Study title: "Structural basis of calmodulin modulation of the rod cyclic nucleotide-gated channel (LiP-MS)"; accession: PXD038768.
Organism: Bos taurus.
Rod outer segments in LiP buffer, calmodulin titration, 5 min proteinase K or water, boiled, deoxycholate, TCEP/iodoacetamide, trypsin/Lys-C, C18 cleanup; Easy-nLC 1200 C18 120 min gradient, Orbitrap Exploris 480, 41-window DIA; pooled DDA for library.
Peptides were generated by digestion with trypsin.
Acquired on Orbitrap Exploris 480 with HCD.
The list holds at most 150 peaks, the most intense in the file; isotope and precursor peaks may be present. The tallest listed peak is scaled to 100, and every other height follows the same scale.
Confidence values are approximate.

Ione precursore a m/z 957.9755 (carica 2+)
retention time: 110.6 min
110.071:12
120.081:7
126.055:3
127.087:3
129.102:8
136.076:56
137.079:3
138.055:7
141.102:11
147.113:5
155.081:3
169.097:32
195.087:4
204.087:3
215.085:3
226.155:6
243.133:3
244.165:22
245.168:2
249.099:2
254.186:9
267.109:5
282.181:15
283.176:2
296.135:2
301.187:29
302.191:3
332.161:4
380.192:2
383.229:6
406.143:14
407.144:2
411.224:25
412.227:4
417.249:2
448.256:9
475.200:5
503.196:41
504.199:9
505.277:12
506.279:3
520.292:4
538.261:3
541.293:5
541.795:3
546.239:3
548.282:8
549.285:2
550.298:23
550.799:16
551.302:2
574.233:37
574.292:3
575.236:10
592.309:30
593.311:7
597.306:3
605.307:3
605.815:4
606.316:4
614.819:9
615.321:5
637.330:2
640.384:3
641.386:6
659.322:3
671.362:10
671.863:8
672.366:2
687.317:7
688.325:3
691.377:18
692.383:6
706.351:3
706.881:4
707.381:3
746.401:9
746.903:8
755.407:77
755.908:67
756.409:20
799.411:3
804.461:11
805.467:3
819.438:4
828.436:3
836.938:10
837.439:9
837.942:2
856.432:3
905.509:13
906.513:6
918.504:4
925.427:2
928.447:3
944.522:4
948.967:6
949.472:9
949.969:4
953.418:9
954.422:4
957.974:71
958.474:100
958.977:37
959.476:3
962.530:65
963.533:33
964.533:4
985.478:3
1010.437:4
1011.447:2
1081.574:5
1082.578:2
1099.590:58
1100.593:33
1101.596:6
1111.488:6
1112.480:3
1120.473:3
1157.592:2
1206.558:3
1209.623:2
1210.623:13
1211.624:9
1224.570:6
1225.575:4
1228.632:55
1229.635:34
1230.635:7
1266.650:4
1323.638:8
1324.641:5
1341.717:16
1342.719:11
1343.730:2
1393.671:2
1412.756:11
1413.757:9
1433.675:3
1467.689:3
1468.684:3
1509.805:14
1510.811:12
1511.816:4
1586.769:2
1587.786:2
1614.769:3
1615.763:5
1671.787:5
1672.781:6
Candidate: C(pyrocam)VYPAIEHGTIVSGFGPK
How sure: 0.75
Other contenders: none found
Annotated peaks: 110.071 imm H, 120.081 imm F, 127.087 GP-CO internal, 129.102 y_1-H2O+, 136.076 imm Y, 137.079 imm Y M+1, 141.102 PA-CO internal, 147.113 y_1+, 155.081 GP internal, 169.097 PA internal, 195.087 HG internal, 215.085 a_2+, 226.155 y_2-H2O+, 243.133 IE internal, 244.165 y_2+, 245.168 y_2+ M+1, 249.099 EH-H2O internal, 267.109 EH internal, 282.181 PAI internal, 283.176 y_3-H2O+, 296.135 HGT internal, 301.187 y_3+, 302.191 y_3+ M+1, 332.161 YPA internal, 380.192 IEH internal, 406.143 b_3+, 407.144 b_3+ M+1, 411.224 PAIE internal, 412.227 PAIE internal M+1, 448.256 y_4+, 475.200 a_4+, 503.196 b_4+, 504.199 b_4+ M+1, 505.277 y_5+, 506.279 y_5+ M+1, 541.293 y_11-H2O++, 541.795 y_11-H2O++ M+1, 546.239 a_5+, 548.282 PAIEH internal, 549.285 PAIEH internal M+1, 550.298 y_11++, 550.799 y_11++ M+1, 551.302 y_11++ M+2, 574.233 b_5+, 575.236 b_5+ M+1, 592.309 y_6+, 593.311 y_6+ M+1, 605.307 PAIEHG internal, 605.815 y_12-H2O++, 606.316 y_12-H2O++ M+1, 614.819 y_12++, 615.321 y_12++ M+1, 659.322 a_6+, 671.362 y_13++, 671.863 y_13++ M+1, 672.366 y_13++ M+2, 687.317 b_6+, 688.325 b_6+ M+1, 691.377 y_7+, 692.383 y_7+ M+1, 706.881 y_14++, 707.381 y_14++ M+1, 746.401 y_15-H2O++, 746.903 y_15-H2O++ M+1, 755.407 y_15++, 755.908 y_15++ M+1, 756.409 y_15++ M+2, 804.461 y_8+, 805.467 y_8+ M+1, 836.938 y_16++, 837.439 y_16++ M+1, 837.942 y_16++ M+2, 905.509 y_9+, 906.513 y_9+ M+1, 925.427 a_8+, 944.522 y_10-H2O+, 948.967 prec-H2O++, 949.472 prec-H2O++ M+1, 949.969 prec-H2O++ M+2, 953.418 b_8+, 954.422 b_8+ M+1, 957.974 prec++, 958.474 prec++ M+1, 958.977 prec++ M+2, 959.476 prec++ M+3, 962.530 y_10+, 963.533 y_10+ M+1, 964.533 y_10+ M+2, 1010.437 b_9+, 1011.447 b_9+ M+1, 1081.574 y_11-H2O+, 1082.578 y_11-H2O+ M+1, 1099.590 y_11+, 1100.593 y_11+ M+1, 1101.596 y_11+ M+2, 1111.488 b_10+, 1206.558 b_11-H2O+, 1210.623 y_12-H2O+, 1211.624 y_12-H2O+ M+1, 1224.570 b_11+, 1225.575 b_11+ M+1, 1228.632 y_12+, 1229.635 y_12+ M+1, 1230.635 y_12+ M+2, 1323.638 b_12+, 1324.641 b_12+ M+1, 1341.717 y_13+, 1342.719 y_13+ M+1, 1343.730 y_13+ M+2, 1412.756 y_14+, 1413.757 y_14+ M+1, 1467.689 b_14+, 1468.684 b_14+ M+1, 1509.805 y_15+, 1510.811 y_15+ M+1, 1511.816 y_15+ M+2, 1586.769 a_15+, 1614.769 b_15+, 1615.763 b_15+ M+1, 1671.787 b_16+, 1672.781 b_16+ M+1